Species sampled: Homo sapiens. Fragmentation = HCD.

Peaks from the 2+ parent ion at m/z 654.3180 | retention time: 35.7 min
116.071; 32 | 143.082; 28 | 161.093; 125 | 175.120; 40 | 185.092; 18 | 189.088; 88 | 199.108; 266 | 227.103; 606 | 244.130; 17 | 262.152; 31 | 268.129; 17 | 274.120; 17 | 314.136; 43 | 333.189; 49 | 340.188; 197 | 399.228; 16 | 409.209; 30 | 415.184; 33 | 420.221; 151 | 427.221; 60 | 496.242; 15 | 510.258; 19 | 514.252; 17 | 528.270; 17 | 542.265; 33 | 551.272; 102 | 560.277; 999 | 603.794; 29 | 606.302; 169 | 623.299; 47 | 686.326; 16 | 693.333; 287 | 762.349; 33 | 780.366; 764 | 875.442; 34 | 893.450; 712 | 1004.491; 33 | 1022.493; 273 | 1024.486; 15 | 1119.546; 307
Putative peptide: TSPELSSWSASR
Estimated probability: 0.99
Monoisotopic mass: 1306.6153 Da; Matched intensity: 96%; Bonds covered: 11 of 11; Protein: Lysine-specific demethylase 4B (KDM4B, O94953); Organism: Homo sapiens; Observed mass: 1306.621 Da
Peaks accounted for: [(161.093, "a2"), (175.120, "y1"), (185.092, "SP internal"), (189.088, "b2"), (199.108, "PE-CO internal"), (227.103, "PE internal"), (262.152, "y2"), (268.129, "b3-H2O"), (274.120, "SW internal"), (314.136, "SPE internal"), (333.189, "y3"), (340.188, "PEL internal"), (415.184, "b4"), (420.221, "y4"), (427.221, "SPEL internal"), (510.258, "b5-H2O"), (514.252, "PELSS internal"), (528.270, "b5"), (551.272, "y10-H2O++"), (560.277, "y10++"), (603.794, "y11++"), (606.302, "y5"), (693.333, "y6"), (762.349, "y7-H2O"), (780.366, "y7"), (875.442, "y8-H2O"), (893.450, "y8"), (1004.491, "y9-H2O"), (1022.493, "y9"), (1119.546, "y10")]